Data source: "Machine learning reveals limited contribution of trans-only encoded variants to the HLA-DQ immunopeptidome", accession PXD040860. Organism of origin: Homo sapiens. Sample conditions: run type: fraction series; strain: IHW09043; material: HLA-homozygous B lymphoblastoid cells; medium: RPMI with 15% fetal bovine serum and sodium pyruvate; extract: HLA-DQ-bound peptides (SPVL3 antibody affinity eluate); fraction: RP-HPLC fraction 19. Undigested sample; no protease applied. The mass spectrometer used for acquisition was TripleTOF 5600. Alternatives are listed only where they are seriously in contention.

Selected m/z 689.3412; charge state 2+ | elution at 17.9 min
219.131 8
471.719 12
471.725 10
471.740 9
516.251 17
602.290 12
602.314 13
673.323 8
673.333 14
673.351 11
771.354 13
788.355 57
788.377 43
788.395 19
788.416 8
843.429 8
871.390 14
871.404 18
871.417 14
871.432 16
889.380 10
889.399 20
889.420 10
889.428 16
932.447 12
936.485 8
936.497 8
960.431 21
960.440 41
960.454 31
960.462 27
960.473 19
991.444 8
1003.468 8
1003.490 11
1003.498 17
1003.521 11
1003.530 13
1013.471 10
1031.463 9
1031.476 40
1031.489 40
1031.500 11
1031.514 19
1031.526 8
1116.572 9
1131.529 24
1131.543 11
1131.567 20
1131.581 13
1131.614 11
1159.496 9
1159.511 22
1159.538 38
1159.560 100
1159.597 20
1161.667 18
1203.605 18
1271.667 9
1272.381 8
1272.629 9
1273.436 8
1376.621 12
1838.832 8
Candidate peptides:
1) RSWTAADTAAQIS (0.99)
Modifications: none
Molecular formula: C58H92N18O21
Calculated monoisotopic mass: 1376.6684 Da
Error: -0.4 ppm
Intensity explained: 32%
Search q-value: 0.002
Protein: HLA class I histocompatibility antigen, alpha chain G (HLA-G, P17693)
Species: Homo sapiens
Order taken from the database: R1-A5
Labelled peaks:
1159.560 → b11
788.377 → b7
1031.489 → b10
960.454 → b9
871.404 → b8-H2O
516.251 → b10++
1003.498 → a10
673.333 → b6
771.354 → b7-NH3
602.314 → b5
471.725 → b9-H2O++
889.420 → b8
1013.471 → b10-H2O
1272.629 → b12
219.131 → y2